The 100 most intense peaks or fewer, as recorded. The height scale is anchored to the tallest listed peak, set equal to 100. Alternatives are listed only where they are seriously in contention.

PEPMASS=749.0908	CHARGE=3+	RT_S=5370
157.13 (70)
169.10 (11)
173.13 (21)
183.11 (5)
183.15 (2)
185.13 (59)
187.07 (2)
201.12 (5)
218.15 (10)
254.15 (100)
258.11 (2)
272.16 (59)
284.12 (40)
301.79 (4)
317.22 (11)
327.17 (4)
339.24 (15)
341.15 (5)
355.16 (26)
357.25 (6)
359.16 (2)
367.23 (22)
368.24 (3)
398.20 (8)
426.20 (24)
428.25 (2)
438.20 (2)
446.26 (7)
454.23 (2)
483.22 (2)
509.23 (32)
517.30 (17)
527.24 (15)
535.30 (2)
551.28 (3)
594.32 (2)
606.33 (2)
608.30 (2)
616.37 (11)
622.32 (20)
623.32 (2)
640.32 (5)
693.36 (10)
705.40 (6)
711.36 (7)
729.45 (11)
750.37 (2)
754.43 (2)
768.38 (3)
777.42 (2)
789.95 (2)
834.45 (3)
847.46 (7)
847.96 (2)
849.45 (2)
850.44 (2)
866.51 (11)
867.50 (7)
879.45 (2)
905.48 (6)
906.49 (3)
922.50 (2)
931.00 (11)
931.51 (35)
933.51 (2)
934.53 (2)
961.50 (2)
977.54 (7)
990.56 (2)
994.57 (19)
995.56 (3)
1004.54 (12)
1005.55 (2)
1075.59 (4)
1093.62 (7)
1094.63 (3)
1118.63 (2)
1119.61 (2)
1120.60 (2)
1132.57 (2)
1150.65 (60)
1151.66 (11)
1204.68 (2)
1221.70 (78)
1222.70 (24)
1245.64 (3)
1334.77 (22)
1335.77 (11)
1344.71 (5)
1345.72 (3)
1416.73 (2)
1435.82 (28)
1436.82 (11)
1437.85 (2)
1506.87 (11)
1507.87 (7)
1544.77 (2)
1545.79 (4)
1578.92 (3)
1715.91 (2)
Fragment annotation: 218.15 is y2, 317.22 is y3, 446.26 is y4, 517.30 is y5, 616.37 is y6, 729.45 is y7, 866.51 is y8, 994.57 is y9, 1093.62 is y10, 1150.65 is y11, 1221.70 is y12, 1334.77 is y13, 1435.82 is y14, 1506.87 is y15, 931.00 is y19²⁺, 185.13 is b2, 272.16 is b3, 201.12 is y2-NH3, 428.25 is y4-H2O, 977.54 is y9-NH3, 922.50 is y19-NH3²⁺, 254.15 is b3-H2O, 367.23 is b4-H2O, 157.13 is a2, 169.10 is PA internal, 187.07 is AD internal, 258.11 is ADA internal, 284.12 is PAD internal, 355.16 is PADA internal, 359.16 is DAAT internal, 426.20 is PADAA internal, 527.24 is PADAAT internal, 368.24 is b4-H2O iso1, 995.56 is y9 iso1, 1094.63 is y10 iso1, 1151.66 is y11 iso1, 1222.70 is y12 iso1, 1335.77 is y13 iso1, 1436.82 is y14 iso1, 1507.87 is y15 iso1
Plausible peptides: {"AISIPADAATIAGVQHLVAEVAK": "confident"}
PTMs: none
Formula: C100H169N27O31
Intensity explained: 73%
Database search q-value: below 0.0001
Protein: NADPH-dependent beta-ketoacyl reductase (RhlG) (SMACR_02554, A0A8S8ZGK9)
Position in protein: 74-96
Order taken from the database: A1-I2, P5-A8, A22-K23

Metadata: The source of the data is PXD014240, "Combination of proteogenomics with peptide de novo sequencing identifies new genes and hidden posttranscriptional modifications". Taxonomy: Sordaria macrospora. Sample conditions: strain: R19027 (wild type); genotype: wild type; genome: PRJNA391581; material: mycelium; time: 7 days; medium: BMM liquid medium; method: trypsin digestion, pH 8. Enzyme used for proteolysis: trypsin.